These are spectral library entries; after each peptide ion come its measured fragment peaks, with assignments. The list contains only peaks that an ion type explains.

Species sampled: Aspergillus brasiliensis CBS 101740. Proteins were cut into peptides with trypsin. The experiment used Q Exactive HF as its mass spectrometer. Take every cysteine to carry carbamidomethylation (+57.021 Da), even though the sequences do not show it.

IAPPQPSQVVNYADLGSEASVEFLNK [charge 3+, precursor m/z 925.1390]
1479.7167|17 "y14"
1408.6829|19 "y13"
1293.6478|23 "y12"
1180.5846|100 "y11"
1163.5530|12 "y11-NH3"
1162.5679|25 "y11-H2O"
1131.6018|23 "b11"
1123.5631|32 "y10"
1036.5236|22 "y9"
1017.5641|22 "b10"
918.4977|28 "b9"
907.4852|53 "y8"
836.4443|48 "y7"
819.4275|19 "b8"
749.4243|13 "y6"
650.3490|34 "y5"
625.3268|10 "internal PSQVVN"
521.3067|49 "y4"
507.2950|38 "b5"
464.1778|21 "internal NYAD"
412.2180|12 "internal PSQV"
374.2383|25 "y3"
350.1333|20 "internal YAD"
323.1709|78 "internal PPQ"
278.1144|16 "internal NY"
261.1564|61 "y2"
250.1179|13 "internal NY-CO"
228.1330|13 "internal QV"
214.1175|9 "internal VN"
Reliability: 99%

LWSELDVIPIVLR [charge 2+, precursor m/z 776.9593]
1253.7411|100 "y11"
1166.7079|19 "y10"
1148.6965|5 "y10-H2O"
1037.6713|36 "y9"
924.5861|59 "y8"
809.5577|35 "y7"
710.4915|26 "y6"
597.4066|52 "y5"
387.2010|8 "b3"
330.1658|6 "internal SEL"
300.1703|29 "b2"
288.2003|5 "y2"
272.1748|29 "a2"
217.0809|10 "internal SE"
175.1184|12 "y1"
159.0911|20 "imm(W)"
Reliability: 99%